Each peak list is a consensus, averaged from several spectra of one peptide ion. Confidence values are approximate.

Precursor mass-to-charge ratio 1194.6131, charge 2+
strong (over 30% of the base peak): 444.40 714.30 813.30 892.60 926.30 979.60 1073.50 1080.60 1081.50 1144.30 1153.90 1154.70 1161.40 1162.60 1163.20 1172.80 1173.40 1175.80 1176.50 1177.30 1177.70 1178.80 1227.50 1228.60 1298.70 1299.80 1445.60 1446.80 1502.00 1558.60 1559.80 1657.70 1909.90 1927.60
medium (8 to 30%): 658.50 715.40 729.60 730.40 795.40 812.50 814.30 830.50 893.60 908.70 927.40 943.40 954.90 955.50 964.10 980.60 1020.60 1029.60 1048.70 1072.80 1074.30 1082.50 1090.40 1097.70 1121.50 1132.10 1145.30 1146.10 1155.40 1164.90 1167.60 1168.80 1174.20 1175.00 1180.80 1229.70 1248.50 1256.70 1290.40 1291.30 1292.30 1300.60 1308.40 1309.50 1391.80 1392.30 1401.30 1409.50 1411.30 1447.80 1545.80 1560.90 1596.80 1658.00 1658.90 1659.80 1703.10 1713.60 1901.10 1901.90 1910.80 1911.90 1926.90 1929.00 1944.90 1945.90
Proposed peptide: QLMDNEVLM[Oxidation]AFTSYATIILAK 99%
Calculated mass: 2387.2117 Da
Cleavages seen: 12 of 20
Protein's organism: Rattus norvegicus
Residues the ladder does not order: Q1-D4, N5-E6, T16-I17, I18-K21
Identified fragments: y14 = 1558.60, y10 = 1080.60, y12 = 1298.70, y13 = 1445.60, y11 = 1227.50, y9 = 979.60, y12 isotope = 1299.80, y4 = 444.40, b6-NH3 or y13-H2O++ = 714.30, y10 isotope = 1081.50, b10 = 1161.40, y11 isotope = 1228.60, b7-NH3 = 813.30, y8 = 892.60, y15 = 1657.70, b8-NH3 = 926.30, b17-H2O = 1926.90, y9 isotope = 980.60, b11 = 1308.40, b17 = 1944.90, b17 isotope = 1945.90, y7 = 729.60, y17 = 1901.10, y6 = 658.50, b9 = 1090.40, b12 = 1409.50, b7 = 830.50, y17 isotope = 1901.90, b7-NH3 isotope = 814.30, b11-H2O = 1290.40, y8 isotope = 893.60, b8 = 943.40, b8-NH3 isotope = 927.40, b11 isotope = 1309.50, b15-NH3 = 1713.60

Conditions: The analysed material came from Rattus norvegicus. Method used for fragmentation: CID. Fragments were measured at unit resolution, so match them within 0.5 m/z.